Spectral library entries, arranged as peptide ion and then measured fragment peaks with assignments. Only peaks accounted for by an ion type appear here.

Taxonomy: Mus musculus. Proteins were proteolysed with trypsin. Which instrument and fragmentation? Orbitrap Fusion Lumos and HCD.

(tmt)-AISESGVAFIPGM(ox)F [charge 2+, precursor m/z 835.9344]
120.081 464 immonium F
230.170 403 whole tag
249.123 200 y2-CH4SO
301.207 250 b1
302.117 553 PGM(ox) internal
306.145 101 y3-CH4SO
313.122 252 y2
370.143 127 y3
403.198 310 y4-CH4SO
414.292 206 b2
467.196 524 y4
473.329 139 a3
501.324 121 b3
602.371 123 a4
630.366 263 b4
717.398 170 b5
756.409 64 b6-H2O
774.420 758 b6
845.493 240 a7
873.488 635 b7
944.525 937 b8
945.528 999 b8 isotope
1063.599 136 a9
1091.593 358 b9
Confidence in the match: high, 99%

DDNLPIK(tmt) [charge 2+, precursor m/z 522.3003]
183.149 41 LP-CO internal
203.066 74 a2
211.144 10 LP internal
230.077 44 DN internal
230.170 98 whole tag
231.061 210 b2
317.109 29 a3
327.094 49 b3-H2O
328.078 14 b3-NH3
345.104 178 b3
376.276 403 y1
458.189 24 b4
489.360 210 y2
568.402 18 y3-H2O
586.413 999 y3
699.497 19 y4
Confidence in the match: high, 99%

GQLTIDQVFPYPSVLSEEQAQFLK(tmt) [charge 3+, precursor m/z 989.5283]
120.081 169 immonium F
169.061 92 b2-NH3
186.087 208 b2
230.170 326 whole tag
266.150 213 PSV-H2O internal
284.161 156 PSV internal
299.172 113 b3
343.161 130 DQV internal
357.178 92 IDQ internal
376.276 999 y1
382.209 117 b4-H2O
397.245 94 PSVL internal
400.219 80 b4
489.360 717 y2
636.429 595 y3
747.462 135 y4-NH3
764.487 468 y4
835.525 396 y5
946.561 98 y6-NH3
963.583 206 y6
1092.625 97 y7
1093.631 101 y7 isotope
1221.676 84 y8
1308.700 198 y9
1421.786 111 y10
Confidence in the match: high, 99%

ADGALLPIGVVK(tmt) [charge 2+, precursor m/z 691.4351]
157.134 16 AL-CO internal
173.056 26 DG internal
183.149 111 LP-CO internal
185.129 28 AL internal
187.071 25 b2
199.181 20 LL-CO internal
211.144 67 LP internal
227.176 17 LL internal
230.170 148 whole tag
242.150 68 GAL internal
244.093 276 b3
268.166 89 PIG internal
287.135 81 a4
297.120 51 b4-H2O
315.130 164 b4
357.177 125 DGAL internal
367.234 80 PIGV internal
376.276 328 y1
400.219 93 a5
410.204 28 b5-H2O
421.290 21 y6 2+
428.214 98 b5
466.303 17 PIGVV internal
475.345 293 y2
574.413 78 y3
631.434 462 y4
744.518 137 y5
841.571 999 y6
954.654 70 y7
Confidence in the match: high, 99%

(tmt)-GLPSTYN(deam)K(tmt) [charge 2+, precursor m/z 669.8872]
136.076 34 immonium Y
230.170 637 whole tag
259.197 103 a1
287.192 575 b1
372.281 643 a2
376.276 999 y1
400.276 685 b2
473.293 24 y2-H2O
491.303 266 y2
497.328 33 b3
556.366 34 a4
564.231 52 PSTYN(deam) internal
584.361 85 b4
654.367 152 y3
657.414 77 a5
660.882 38 p-H2O 2+
667.399 38 b5-H2O
685.409 133 b5
755.414 139 y4
820.477 85 a6
842.446 136 y5
848.472 112 b6
921.488 69 y6-H2O
939.499 913 y6
963.499 431 b7
1052.582 88 y7
Confidence in the match: high, 99%

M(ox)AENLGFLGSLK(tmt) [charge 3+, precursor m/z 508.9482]
120.081 609 immonium F
155.081 24 b2-CH4SO
173.128 92 SL-CO internal
191.085 46 a2
201.087 22 AE internal
201.124 33 SL internal
219.080 81 b2
228.134 26 NL internal
230.170 270 whole tag
244.093 27 EN internal
258.145 26 LGS internal
308.205 28 y4-H2O 2+
315.130 26 AEN internal
348.123 71 b3
376.276 999 y1
462.166 107 b4
489.360 309 y2
568.274 47 b6-CH4SO
575.250 43 b5
576.392 210 y3
614.259 24 b6-H2O
615.244 78 b6-NH3
615.403 137 y4-H2O
632.270 103 b6
633.413 697 y4
715.340 67 b7-CH4SO
728.488 33 y5-H2O
746.497 85 y5
761.331 25 b7-H2O
762.312 58 b7-NH3
779.339 64 b7
Confidence in the match: high, 99%